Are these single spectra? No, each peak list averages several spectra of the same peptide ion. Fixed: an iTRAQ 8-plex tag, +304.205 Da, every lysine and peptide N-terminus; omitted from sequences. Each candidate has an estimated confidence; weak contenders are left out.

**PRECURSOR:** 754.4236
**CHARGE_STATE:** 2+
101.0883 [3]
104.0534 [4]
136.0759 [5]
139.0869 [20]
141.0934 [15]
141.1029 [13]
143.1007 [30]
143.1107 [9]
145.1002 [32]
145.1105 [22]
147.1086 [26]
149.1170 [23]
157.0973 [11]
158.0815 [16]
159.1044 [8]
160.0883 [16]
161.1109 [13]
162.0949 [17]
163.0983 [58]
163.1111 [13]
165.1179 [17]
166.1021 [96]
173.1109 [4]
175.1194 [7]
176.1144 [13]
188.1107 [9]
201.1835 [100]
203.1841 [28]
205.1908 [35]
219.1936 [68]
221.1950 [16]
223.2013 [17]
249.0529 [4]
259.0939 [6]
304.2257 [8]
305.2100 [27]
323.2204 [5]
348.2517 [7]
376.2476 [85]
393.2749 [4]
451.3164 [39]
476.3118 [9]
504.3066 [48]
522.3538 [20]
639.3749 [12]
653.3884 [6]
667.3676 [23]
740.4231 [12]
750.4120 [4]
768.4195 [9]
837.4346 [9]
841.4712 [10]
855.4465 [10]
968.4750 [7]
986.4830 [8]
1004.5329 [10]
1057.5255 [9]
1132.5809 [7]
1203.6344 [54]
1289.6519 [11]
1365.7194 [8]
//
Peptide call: AQYTSMAK
Confidence: 99%
Formula: C52[13C]14H110N16[15N]2O19S | Matched intensity: 31% | From protein: Membrane protein insertase YidC (yidC, P25714) | Residues: 375-382 | Organism: Escherichia coli | Order not fixed by the main ion series: none
Identified fragments: Imm-M = 104.0534, Imm-Y = 136.0759, intact tag = 305.2100, a1 = 348.2517, b1 = 376.2476, y1 = 451.3164, a2 = 476.3118, b2 = 504.3066, y2 = 522.3538, a3 = 639.3749, y3 = 653.3884, b3 = 667.3676, y4 = 740.4231, b4-H2O = 750.4120, b4 = 768.4195, b5-H2O = 837.4346, y5 = 841.4712, b5 = 855.4465, b6-H2O = 968.4750, b6 = 986.4830, y6 = 1004.5329, b7 = 1057.5255, y7 = 1132.5809

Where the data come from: The material is from Escherichia coli. Ions fragmented via HCD.